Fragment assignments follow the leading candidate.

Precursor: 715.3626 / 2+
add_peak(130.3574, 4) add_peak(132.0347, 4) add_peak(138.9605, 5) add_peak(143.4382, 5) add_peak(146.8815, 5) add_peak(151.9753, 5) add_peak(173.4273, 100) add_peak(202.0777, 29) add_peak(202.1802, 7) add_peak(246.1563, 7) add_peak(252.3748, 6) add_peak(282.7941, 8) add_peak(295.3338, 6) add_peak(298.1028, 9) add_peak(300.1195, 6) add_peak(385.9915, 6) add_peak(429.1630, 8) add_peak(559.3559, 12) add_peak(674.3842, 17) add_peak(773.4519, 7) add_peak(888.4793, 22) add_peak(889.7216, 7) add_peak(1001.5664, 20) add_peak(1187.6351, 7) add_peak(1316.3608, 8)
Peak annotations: {"y2": 246.1563, "b3": 300.1195, "b4": 429.1630, "y5": 559.3559, "y6": 674.3842, "y7": 773.4519, "y8": 888.4793, "y9": 1001.5664, "y11": 1187.6351}
Best candidate: [+42.0106]-AEGELDVDSLIAR [99%]
Mods: acetylation on the N-terminus
Chemical formula: C60H100N16O24
Error: +0.7 ppm
Explained intensity: 33%
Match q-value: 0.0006
Neutral mass: 1428.711 Da
Order not fixed by the main ion series: A1-E2, S9-I11, A12-R13

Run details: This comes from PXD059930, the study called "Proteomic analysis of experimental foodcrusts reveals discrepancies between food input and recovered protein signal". Proteolytic enzyme: trypsin. These are HCD spectra acquired on Orbitrap Fusion.